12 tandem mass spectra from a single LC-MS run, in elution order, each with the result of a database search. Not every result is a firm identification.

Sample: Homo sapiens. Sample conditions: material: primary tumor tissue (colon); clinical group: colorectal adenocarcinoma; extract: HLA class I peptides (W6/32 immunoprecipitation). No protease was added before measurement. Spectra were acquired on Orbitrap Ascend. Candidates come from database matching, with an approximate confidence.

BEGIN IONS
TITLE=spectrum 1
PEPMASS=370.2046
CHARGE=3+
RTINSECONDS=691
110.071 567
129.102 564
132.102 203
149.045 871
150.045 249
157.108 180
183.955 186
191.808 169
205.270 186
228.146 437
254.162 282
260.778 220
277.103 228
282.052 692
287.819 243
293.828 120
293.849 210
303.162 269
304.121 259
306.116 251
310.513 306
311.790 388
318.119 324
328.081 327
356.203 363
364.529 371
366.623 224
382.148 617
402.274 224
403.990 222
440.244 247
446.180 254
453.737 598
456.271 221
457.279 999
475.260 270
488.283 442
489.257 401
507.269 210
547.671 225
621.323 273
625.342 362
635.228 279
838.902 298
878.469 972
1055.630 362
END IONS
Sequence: RAQQHREAL
Confidence: very strong, 99%
Protein: IQ calmodulin-binding motif-containing protein 1 (IQCB1, Q15051)
Residues: 502-510
Neutral mass: 1107.592 Da
Order not shown by the fragments: R1-A2, R6-E7
Fragment ions:
- 453.737: b7++
- 110.071: Imm-H
- 488.283: y4
- 228.146: b2
- 489.257: b8++
- 364.529: prec-NH3+++
- 356.203: b3
- 625.342: y5
- 621.323: b5
- 132.102: y1

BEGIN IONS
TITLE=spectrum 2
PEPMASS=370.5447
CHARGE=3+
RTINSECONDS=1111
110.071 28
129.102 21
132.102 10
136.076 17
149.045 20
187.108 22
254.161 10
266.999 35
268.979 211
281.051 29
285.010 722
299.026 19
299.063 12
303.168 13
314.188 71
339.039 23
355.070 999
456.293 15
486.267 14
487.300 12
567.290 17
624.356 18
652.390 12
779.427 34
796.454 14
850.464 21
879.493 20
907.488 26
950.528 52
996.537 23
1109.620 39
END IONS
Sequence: RLSEHRQAL
Confidence: strong, 90%
Protein: OTU domain-containing protein 1 (OTUD1, Q5VV17)
Residues: 194-202
Neutral mass: 1108.612 Da
Order not shown by the fragments: R1-E4
Fragment ions:
- 1109.620: prec
- 779.427: b6
- 110.071: Imm-H
- 907.488: b7
- 879.493: a7
- 624.356: y5
- 486.267: b4
- 487.300: y4
- 132.102: y1

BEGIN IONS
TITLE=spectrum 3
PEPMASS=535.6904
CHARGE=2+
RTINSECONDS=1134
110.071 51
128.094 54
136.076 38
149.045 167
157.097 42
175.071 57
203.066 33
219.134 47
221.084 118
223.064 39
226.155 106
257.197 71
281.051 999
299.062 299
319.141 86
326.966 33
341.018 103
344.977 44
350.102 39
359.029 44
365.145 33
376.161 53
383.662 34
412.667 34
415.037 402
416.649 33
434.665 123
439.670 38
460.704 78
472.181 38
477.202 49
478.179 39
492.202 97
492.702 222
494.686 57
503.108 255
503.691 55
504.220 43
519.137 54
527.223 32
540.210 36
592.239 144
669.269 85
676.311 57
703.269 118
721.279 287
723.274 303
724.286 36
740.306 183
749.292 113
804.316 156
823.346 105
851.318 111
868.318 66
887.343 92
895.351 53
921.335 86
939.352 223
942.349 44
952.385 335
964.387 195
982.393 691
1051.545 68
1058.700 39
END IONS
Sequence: DSM[Oxidation]EDTGHY
Confidence: very strong, 99%
Protein: DDB1- and CUL4-associated factor 8 (DCAF8, Q5TAQ9)
Residues: 79-87
Neutral mass: 1069.366 Da
Order not shown by the fragments: H8-Y9
Fragment ions:
- 721.279: y6
- 804.316: y7-CH4SO
- 592.239: y5
- 434.665: y7++
- 703.269: y6-H2O
- 319.141: y2
- 868.318: y7
- 175.071: a2
- 503.691: prec-CH4SO++
- 376.161: y3
- 110.071: Imm-H
- 477.202: y4
- 478.179: y8++
- 350.102: b3
- 136.076: Imm-Y
- 203.066: b2

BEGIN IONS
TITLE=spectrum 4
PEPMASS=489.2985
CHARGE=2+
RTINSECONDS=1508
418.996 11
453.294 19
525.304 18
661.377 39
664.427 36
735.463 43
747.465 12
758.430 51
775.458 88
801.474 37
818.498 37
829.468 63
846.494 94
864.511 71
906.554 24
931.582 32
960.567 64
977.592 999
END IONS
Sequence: APRKPPQAL
Confidence: very strong, 99%
Protein: Rhotekin (RTKN, Q9BST9)
Residues: 435-443
Neutral mass: 976.582 Da
Order not shown by the fragments: P2-K4, P5-Q7
Fragment ions:
- 977.592: prec
- 846.494: b8
- 775.458: b7
- 829.468: b8-NH3
- 758.430: b7-NH3
- 818.498: a8
- 906.554: y8
- 453.294: b4
- 525.304: y5
- 747.465: a7

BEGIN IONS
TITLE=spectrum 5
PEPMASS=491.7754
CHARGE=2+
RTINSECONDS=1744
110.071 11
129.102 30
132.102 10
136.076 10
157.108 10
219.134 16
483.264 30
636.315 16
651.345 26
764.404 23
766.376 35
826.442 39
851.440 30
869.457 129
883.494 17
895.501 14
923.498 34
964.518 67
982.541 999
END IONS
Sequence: RAPEGPRSL
Confidence: moderate, 70%
Runners-up: RPGAERPSL - very weak, 5%; RPAYLYSL - very weak, 5%
More than one sequence is compatible with the scan.
Neutral mass: 981.536 Da
Fragment ions, taking the likeliest candidate:
- 982.541: prec
- 826.442: y8
- 851.440: b8
- 483.264: prec-NH3++
- 219.134: y2
- 132.102: y1

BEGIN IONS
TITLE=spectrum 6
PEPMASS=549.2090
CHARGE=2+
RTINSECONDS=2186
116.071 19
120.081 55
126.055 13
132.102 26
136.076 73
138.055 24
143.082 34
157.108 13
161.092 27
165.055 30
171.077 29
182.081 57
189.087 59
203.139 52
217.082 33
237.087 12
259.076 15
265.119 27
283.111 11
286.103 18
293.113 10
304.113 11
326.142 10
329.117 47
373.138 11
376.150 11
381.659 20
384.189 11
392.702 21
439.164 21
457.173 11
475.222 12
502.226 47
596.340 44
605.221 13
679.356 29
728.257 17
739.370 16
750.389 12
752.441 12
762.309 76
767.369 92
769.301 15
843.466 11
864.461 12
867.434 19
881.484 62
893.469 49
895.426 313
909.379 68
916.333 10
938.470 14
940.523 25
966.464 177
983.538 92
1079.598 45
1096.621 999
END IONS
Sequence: STDSSYQM[Oxidation]Y
Confidence: strong, 90%
Protein: Ubiquitin carboxyl-terminal hydrolase 38 (USP38, Q8NB14)
Residues: 867-875
Neutral mass: 1096.403 Da
Order not shown by the fragments: S1-T2, S4-Y6
Fragment ions:
- 136.076: Imm-Y
- 189.087: b2
- 182.081: y1
- 329.117: y2
- 171.077: b2-H2O
- 161.092: a2
- 265.119: y2-CH4SO
- 439.164: y3-H2O
- 286.103: b3-H2O
- 769.301: b7
- 457.173: y3
- 304.113: b3
- 373.138: b4-H2O
- 916.333: b8
Likely interfering peptide: SEERPPAQAL (2+, m/z 549.28): y1 132.102, y2 203.139, b2 217.082, b4 502.226, y6 596.340, y7 752.441, b7 767.369, y8 881.484, b8 895.426, b9 966.464

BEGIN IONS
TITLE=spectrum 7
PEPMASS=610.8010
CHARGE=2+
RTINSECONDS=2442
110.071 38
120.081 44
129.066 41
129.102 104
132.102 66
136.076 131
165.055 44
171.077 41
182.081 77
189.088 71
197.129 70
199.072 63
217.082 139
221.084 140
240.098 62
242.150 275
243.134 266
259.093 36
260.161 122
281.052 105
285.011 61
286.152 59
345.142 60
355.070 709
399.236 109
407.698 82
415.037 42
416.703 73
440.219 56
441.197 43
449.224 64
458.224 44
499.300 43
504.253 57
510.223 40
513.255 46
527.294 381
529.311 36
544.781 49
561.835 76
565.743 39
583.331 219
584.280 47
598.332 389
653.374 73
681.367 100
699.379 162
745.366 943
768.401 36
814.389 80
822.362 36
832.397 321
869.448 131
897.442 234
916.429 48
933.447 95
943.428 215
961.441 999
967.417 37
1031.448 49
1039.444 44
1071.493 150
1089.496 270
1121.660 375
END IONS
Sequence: RELQAM[Oxidation]SEQL
Confidence: very strong, 99%
Protein: Ran-binding protein 9 (RANBP9, Q96S59)
Residues: 625-634
Neutral mass: 1219.587 Da
Order not shown by the fragments: R1-E2
Fragment ions:
- 961.441: b8
- 745.366: b6
- 598.332: b5
- 527.294: b4
- 832.397: b7
- 242.150: y2-H2O
- 1089.496: b9
- 243.134: y2-NH3
- 897.442: b8-CH4SO
- 943.428: b8-H2O
- 1071.493: b9-H2O
- 217.082: internal-SE
- 260.161: y2
- 399.236: b3
- 681.367: b6-CH4SO
- 933.447: a8
- 407.698: b7-H2O++
- 814.389: b7-H2O
- 416.703: b7++
- 189.088: internal-SE-CO
- 132.102: y1
- 199.072: internal-SE-H2O
- 345.142: internal-SEQ
- 286.152: b2
- 458.224: y4-H2O
- 499.300: a4
- 822.362: y7
- 768.401: b7-CH4SO

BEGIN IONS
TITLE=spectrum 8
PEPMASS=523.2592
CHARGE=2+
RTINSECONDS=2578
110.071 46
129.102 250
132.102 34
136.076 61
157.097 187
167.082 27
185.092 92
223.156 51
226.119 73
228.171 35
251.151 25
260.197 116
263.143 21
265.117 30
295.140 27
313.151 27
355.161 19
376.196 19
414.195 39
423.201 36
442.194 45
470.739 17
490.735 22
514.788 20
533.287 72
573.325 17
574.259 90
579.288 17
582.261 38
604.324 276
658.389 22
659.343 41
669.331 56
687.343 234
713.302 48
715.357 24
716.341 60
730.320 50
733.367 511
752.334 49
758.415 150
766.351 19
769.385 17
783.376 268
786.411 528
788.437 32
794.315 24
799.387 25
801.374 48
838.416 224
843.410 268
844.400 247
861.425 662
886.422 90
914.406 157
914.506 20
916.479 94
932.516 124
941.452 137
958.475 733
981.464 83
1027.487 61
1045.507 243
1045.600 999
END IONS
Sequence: SPQEARNML
Confidence: very strong, 99%
Protein: Cleavage stimulation factor subunit 2 (CSTF2, P33240)
Residues: 154-162
Neutral mass: 1044.504 Da
Order not shown by the fragments: none
Fragment ions:
- 958.475: y8
- 861.425: y7
- 733.367: y6
- 604.324: y5
- 783.376: b7
- 843.410: y7-H2O
- 844.400: y7-NH3
- 1045.507: prec
- 157.097: a2
- 941.452: y8-NH3
- 185.092: b2
- 226.119: internal-PQ
- 533.287: y4
- 716.341: y6-NH3
- 669.331: b6
- 442.194: b4
- 132.102: y1
- 313.151: b3
- 295.140: b3-H2O
- 167.082: b2-H2O
- 715.357: y6-H2O
- 263.143: y2
- 766.351: b7-NH3
- 355.161: internal-PQE
- 470.739: y8-H2O++

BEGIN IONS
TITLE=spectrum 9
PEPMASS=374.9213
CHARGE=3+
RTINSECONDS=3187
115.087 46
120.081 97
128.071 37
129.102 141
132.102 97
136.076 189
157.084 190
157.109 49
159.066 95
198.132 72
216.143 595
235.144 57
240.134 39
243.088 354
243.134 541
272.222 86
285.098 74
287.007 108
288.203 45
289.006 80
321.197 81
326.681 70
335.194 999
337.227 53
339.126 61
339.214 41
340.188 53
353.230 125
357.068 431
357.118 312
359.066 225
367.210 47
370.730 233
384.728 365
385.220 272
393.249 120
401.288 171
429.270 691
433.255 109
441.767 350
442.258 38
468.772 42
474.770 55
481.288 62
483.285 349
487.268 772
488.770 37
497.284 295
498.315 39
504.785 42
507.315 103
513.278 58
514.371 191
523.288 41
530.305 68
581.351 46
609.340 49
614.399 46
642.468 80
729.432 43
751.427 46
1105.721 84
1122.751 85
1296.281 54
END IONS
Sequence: RPVQKLIRL
Confidence: moderate, 75%
Runners-up: RPVQKLLRL - very weak, 15%
Mass alone cannot separate the I and L versions.
Neutral mass: 1121.742 Da
Fragment ions, taking the likeliest candidate:
- 514.371: y4
- 401.288: y3
- 353.230: b3
- 132.102: y1
- 1122.751: prec
- 642.468: y5
- 481.288: b4
- 288.203: y2

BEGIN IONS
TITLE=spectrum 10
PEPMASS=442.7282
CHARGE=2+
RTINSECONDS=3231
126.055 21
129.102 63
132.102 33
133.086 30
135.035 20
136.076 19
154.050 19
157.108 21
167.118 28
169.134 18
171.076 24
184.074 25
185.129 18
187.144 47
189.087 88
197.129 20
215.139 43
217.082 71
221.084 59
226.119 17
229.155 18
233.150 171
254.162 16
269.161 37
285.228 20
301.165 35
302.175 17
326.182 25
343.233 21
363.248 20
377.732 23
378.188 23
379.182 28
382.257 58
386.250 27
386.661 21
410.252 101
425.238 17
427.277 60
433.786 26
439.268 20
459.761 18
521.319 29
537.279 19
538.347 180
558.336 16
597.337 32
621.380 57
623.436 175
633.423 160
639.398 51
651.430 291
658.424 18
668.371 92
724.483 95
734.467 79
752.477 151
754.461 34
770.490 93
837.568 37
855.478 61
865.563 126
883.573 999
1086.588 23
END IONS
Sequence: SEASALGHL
Confidence: strong, 90%
Protein: Rho GTPase-activating protein 45 (ARHGAP45, Q92619)
Residues: 1044-1052
Neutral mass: 883.442 Da
Order not shown by the fragments: S1-E2, S4-A5
Fragment ions:
- 668.371: y7
- 189.087: a2
- 217.082: b2
- 269.161: y2
- 132.102: y1
- 597.337: y6
- 326.182: y3
- 439.268: y4

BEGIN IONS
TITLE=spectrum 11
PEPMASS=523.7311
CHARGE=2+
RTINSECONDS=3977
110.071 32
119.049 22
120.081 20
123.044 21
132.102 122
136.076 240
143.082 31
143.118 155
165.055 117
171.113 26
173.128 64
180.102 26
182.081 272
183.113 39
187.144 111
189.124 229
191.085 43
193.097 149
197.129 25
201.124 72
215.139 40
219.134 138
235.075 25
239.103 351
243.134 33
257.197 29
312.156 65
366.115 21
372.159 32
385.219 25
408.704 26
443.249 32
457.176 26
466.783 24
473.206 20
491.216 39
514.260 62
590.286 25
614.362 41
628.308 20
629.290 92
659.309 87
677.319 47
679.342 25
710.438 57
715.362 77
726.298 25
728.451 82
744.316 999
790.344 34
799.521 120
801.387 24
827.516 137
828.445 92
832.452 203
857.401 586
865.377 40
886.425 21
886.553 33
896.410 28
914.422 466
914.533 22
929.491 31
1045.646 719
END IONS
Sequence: VTEIM[Oxidation]SMGY
Confidence: very strong, 99%
Protein: UV excision repair protein RAD23 homolog B (RAD23B, P54727)
Residues: 194-202
Neutral mass: 1045.448 Da
Order not shown by the fragments: V1-T2, E3-I4
Fragment ions:
- 239.103: y2
- 182.081: y1
- 136.076: Imm-Y
- 659.309: b6-H2O
- 201.124: b2
- 312.156: b3-H2O
- 173.128: a2
- 677.319: b6
- 865.377: b8
- 491.216: internal-TEIM[Oxidation]
- 183.113: b2-H2O
- 790.344: b7-H2O
- 443.249: b4
- 457.176: y4
- 590.286: b5
- 801.387: b8-CH4SO
- 366.115: internal-M[Oxidation]SM

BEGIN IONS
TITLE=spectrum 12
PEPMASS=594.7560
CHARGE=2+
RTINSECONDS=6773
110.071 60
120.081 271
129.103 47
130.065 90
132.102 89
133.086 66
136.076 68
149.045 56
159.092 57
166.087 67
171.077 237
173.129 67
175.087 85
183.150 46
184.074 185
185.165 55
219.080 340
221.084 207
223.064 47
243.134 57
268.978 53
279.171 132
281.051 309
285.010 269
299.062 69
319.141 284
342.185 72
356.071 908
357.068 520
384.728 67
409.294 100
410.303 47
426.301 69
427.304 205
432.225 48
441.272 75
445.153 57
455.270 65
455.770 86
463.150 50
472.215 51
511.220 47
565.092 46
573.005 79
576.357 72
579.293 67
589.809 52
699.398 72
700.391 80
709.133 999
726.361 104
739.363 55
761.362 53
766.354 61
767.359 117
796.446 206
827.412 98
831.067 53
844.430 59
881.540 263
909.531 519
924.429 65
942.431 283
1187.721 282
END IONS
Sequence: DMDTFFLHY
Confidence: very strong, 99%
Protein: Transient receptor potential cation channel subfamily A member 1 (TRPA1, O75762)
Residues: 61-69
Neutral mass: 1187.497 Da
Order not shown by the fragments: D1-M2, H8-Y9
Fragment ions:
- 219.080: a2
- 319.141: y2
- 942.431: y7
- 120.081: Imm-F
- 726.361: y5
- 827.412: y6
- 136.076: Imm-Y
- 579.293: y4
- 924.429: y7-H2O
- 110.071: Imm-H
- 463.150: b4
- 432.225: y3